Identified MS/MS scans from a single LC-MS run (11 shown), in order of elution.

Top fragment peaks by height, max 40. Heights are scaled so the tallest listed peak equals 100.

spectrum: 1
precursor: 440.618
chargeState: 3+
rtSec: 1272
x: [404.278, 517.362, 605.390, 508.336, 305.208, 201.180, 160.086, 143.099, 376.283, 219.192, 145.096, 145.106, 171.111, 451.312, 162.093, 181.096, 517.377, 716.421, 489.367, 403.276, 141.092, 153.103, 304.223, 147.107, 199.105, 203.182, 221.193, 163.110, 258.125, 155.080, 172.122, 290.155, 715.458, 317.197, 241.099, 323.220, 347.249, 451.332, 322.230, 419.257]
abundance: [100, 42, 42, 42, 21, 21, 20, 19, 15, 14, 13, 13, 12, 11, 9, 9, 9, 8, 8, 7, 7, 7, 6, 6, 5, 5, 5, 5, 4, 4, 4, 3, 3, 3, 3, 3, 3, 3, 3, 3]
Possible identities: {"(itraq8)-VIPTPGK(itraq8)": "strong"}
Mods: an iTRAQ 8-plex tag on the N-terminus and an iTRAQ 8-plex tag on K7
Annotated peaks: {"155.080": "internal PG", "171.111": "internal PT-28", "181.096": "internal PT-18", "199.105": "internal PT", "305.208": "tag ion", "376.283": "a1", "404.278": "b1", "451.312": "y1", "489.367": "a2", "508.336": "y2", "517.362": "b2", "605.390": "y3", "715.458": "b4"}

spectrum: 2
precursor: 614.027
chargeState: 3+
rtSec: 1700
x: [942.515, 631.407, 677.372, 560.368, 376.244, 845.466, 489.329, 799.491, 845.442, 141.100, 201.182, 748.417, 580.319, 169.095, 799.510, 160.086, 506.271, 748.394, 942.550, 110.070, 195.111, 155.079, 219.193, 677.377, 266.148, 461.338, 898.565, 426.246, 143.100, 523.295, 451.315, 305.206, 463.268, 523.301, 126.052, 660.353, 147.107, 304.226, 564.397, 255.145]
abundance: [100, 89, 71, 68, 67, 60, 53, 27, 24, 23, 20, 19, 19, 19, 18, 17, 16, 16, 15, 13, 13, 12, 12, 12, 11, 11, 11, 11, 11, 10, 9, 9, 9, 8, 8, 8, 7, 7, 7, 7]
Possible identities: {"(itraq8)-ALAAPAVPPAPGPPGPR": "very strong"}
Mods: an iTRAQ 8-plex tag on the N-terminus
Annotated peaks: {"195.111": "internal PP", "255.145": "y2-17", "266.148": "internal PPA", "376.244": "b1", "426.246": "y4", "461.338": "a2", "489.329": "b2", "506.271": "y5-17", "523.301": "y5", "560.368": "b3", "580.319": "y6", "631.407": "b4", "660.353": "y7-17", "677.372": "y7", "748.417": "y8", "799.491": "b6", "845.466": "y9", "898.565": "b7", "942.515": "y10"}

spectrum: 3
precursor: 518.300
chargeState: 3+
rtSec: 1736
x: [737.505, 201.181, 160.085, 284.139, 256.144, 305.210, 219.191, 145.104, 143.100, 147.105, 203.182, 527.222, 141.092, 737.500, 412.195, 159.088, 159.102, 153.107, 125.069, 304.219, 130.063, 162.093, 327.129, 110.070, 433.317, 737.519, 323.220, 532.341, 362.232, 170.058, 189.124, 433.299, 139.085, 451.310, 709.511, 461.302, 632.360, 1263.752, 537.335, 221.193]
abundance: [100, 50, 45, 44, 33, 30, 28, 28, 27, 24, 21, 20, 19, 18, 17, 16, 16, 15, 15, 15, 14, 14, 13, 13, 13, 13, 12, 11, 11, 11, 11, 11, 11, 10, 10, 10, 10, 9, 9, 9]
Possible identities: {"(itraq8)-K(itraq8)PWQDTLG": "strong"}
Mods: an iTRAQ 8-plex tag on the N-terminus and an iTRAQ 8-plex tag on K1
Annotated peaks: {"189.124": "y2", "305.210": "tag ion", "632.360": "b5^2", "709.511": "a1", "737.519": "b1", "1263.752": "b5"}

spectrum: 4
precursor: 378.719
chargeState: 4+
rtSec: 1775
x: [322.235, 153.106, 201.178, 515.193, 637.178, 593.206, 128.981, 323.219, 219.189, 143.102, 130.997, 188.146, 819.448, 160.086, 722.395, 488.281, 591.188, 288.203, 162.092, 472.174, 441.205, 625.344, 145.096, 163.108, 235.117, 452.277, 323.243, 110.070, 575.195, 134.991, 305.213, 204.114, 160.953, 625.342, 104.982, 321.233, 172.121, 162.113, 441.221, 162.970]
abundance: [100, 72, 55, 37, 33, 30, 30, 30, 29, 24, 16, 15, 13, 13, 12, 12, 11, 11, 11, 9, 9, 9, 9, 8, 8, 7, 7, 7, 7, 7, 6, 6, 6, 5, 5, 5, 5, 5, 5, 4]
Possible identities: {"(itraq8)-FQIPPHAELR": "strong"}
Mods: an iTRAQ 8-plex tag on the N-terminus
Annotated peaks: {"110.070": "H immonium", "288.203": "y2", "305.213": "tag ion", "452.277": "b1", "488.281": "y4", "625.342": "y5", "722.395": "y6", "819.448": "y7"}

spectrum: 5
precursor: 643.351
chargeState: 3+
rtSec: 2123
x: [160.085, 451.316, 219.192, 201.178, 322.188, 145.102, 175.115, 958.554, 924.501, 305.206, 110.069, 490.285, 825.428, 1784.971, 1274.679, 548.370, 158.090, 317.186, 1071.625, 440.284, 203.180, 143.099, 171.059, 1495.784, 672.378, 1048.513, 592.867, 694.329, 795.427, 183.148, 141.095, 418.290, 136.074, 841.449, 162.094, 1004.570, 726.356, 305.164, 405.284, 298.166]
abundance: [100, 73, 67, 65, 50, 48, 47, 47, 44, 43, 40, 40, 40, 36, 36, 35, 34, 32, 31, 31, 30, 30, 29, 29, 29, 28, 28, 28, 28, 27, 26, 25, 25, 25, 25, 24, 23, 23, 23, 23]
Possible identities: {"(itraq8)-QGFPNRVVFQEFR": "very strong"}
Mods: an iTRAQ 8-plex tag on the N-terminus
Annotated peaks: {"158.090": "y1-17", "305.164": "y2-17", "322.188": "y2", "405.284": "a1", "490.285": "b2", "726.356": "y5", "795.427": "b11-17^2", "825.428": "y6", "924.501": "y7", "1004.570": "b6", "1274.679": "y10-17", "1495.784": "y12"}

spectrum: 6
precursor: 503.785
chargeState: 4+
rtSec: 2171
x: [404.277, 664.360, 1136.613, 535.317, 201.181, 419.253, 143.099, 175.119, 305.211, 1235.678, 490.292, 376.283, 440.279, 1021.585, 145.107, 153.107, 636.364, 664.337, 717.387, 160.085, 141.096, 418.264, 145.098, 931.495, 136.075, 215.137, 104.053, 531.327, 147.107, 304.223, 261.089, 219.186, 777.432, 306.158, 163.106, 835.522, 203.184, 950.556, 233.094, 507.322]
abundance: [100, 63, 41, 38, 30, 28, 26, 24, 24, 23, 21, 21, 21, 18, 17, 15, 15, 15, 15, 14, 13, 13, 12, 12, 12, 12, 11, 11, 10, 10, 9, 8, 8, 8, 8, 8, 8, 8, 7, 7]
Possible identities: {"(itraq8)-VMEIVDADEK(itraq8)VR": "very strong"}
Mods: an iTRAQ 8-plex tag on the N-terminus and an iTRAQ 8-plex tag on K10
Annotated peaks: {"104.053": "M immonium", "175.119": "y1", "233.094": "internal ME-28", "261.089": "internal ME", "305.211": "tag ion", "376.283": "a1", "404.277": "b1", "418.264": "y4^2", "507.322": "a2", "535.317": "b2", "636.364": "a3", "664.360": "b3", "835.522": "y4", "950.556": "y5", "1021.585": "y6", "1136.613": "y7", "1235.678": "y8"}

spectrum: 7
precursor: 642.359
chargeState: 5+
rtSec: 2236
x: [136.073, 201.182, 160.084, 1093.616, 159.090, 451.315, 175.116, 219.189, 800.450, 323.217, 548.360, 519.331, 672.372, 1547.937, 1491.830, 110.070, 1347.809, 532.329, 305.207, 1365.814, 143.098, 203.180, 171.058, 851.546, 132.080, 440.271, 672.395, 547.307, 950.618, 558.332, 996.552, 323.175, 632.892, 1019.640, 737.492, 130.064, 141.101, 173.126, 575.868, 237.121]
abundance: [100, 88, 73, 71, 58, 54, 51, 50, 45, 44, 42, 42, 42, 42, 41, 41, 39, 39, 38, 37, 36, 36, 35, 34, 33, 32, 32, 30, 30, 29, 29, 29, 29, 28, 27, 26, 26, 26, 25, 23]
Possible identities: {"(itraq8)-K(itraq8)NVSINTVTYEWAPPVQNQALAR": "very strong"}
Mods: an iTRAQ 8-plex tag on the N-terminus and an iTRAQ 8-plex tag on K1
Annotated peaks: {"136.073": "Y immonium", "159.090": "W immonium", "175.116": "y1", "519.331": "b4^2", "547.307": "y10^2", "558.332": "y5", "575.868": "b5^2", "632.892": "b6^2", "672.372": "y6", "800.450": "y7", "851.546": "b2", "950.618": "b3", "996.552": "y9", "1019.640": "b4-18", "1093.616": "y10", "1347.809": "b7-18", "1365.814": "b7", "1547.937": "b9-18"}

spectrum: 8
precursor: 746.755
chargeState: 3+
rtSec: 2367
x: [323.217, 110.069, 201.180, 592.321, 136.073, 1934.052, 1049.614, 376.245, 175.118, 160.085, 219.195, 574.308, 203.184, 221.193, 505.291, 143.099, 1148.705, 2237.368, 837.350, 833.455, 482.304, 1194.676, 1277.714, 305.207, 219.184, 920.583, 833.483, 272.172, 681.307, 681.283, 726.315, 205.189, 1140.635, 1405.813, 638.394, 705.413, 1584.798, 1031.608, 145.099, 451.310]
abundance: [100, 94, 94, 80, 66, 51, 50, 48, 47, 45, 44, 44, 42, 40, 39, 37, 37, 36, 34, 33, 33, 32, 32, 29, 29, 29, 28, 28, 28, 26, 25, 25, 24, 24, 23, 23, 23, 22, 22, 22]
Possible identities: {"(itraq8)-AESLQQEVEALK(itraq8)ER": "very strong"}
Mods: an iTRAQ 8-plex tag on the N-terminus and an iTRAQ 8-plex tag on K12
Annotated peaks: {"175.118": "y1", "376.245": "b1", "505.291": "b2", "574.308": "b3-18", "592.321": "b3", "705.413": "b4", "833.455": "b5", "920.583": "y5", "1031.608": "y6-18", "1049.614": "y6", "1148.705": "y7", "1277.714": "y8", "1405.813": "y9"}

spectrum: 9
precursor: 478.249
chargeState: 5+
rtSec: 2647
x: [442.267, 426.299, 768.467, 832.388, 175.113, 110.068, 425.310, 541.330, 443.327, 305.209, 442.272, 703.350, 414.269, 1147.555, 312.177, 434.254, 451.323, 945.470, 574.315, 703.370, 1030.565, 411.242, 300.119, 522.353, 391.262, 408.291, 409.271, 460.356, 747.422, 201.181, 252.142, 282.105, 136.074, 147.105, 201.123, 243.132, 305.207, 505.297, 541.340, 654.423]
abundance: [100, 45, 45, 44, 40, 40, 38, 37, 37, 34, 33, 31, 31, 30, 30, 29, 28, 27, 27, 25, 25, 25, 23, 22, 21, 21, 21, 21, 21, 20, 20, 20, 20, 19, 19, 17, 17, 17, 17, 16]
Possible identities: {"(itraq8)-HVINFDLPSDIEEYVHR": "very strong"}
Mods: an iTRAQ 8-plex tag on the N-terminus
Annotated peaks: {"136.074": "Y immonium", "300.119": "internal PSD", "312.177": "y2", "411.242": "y3", "414.269": "a1", "442.272": "b1", "541.340": "b2", "574.315": "y4", "654.423": "b3", "703.350": "y5", "768.467": "b4", "832.388": "y6", "945.470": "y7", "1030.565": "b6", "1147.555": "y9"}

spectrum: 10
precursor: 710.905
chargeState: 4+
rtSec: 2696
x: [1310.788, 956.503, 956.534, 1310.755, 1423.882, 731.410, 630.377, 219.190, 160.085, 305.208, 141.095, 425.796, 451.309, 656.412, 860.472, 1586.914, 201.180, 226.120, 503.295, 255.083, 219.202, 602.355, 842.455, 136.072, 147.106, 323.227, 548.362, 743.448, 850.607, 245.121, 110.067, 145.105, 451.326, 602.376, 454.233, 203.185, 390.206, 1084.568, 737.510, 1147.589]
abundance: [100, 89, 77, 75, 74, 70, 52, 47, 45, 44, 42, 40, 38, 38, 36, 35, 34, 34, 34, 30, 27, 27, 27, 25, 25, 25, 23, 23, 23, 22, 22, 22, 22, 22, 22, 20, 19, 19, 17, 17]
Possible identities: {"(itraq8)-K(itraq8)IPFTDIYIGGAPQEVLQSR": "very strong"}
Mods: an iTRAQ 8-plex tag on the N-terminus and an iTRAQ 8-plex tag on K1
Annotated peaks: {"136.072": "Y immonium", "245.121": "y2-17", "390.206": "y3", "425.796": "b2^2", "503.295": "y4", "602.355": "y5", "731.410": "y6", "737.510": "b1", "850.607": "b2", "956.503": "y8", "1084.568": "y10", "1310.788": "b6", "1423.882": "b7", "1586.914": "b8"}

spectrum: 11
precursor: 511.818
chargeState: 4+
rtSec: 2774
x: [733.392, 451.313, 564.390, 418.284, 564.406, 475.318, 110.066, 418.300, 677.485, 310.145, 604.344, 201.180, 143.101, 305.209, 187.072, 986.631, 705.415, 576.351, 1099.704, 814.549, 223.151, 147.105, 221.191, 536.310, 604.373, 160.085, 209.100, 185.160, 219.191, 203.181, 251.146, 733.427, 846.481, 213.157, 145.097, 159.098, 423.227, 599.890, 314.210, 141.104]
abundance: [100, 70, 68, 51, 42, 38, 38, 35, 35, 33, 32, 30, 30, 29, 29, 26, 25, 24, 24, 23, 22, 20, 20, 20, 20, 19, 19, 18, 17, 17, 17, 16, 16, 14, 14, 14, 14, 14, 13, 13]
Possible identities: {"(itraq8)-IGEEIVITAHILK(itraq8)": "very strong"}
Mods: an iTRAQ 8-plex tag on the N-terminus and an iTRAQ 8-plex tag on K13
Annotated peaks: {"305.209": "tag ion", "418.300": "b1", "451.313": "y1", "475.318": "b2", "564.406": "y2", "599.890": "y8^2", "677.485": "y3", "733.392": "b4", "814.549": "y4", "846.481": "b5", "986.631": "y6", "1099.704": "y7"}

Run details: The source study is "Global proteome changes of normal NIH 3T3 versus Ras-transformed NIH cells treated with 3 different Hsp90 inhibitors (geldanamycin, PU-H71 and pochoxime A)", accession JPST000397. The biological material was derived from Mus musculus. Conditions of this sample: material: cultured fibroblast cells; time: 24 h treatment; medium: DMEM with 10% fetal bovine serum; mixed in run: normal NIH-3T3 and Ras-transformed NIH-3T3 cells treated with vehicle (DMSO), geldanamycin, PU-H71 or pochoxime A. Digested with trypsin. MS used: TripleTOF 5600.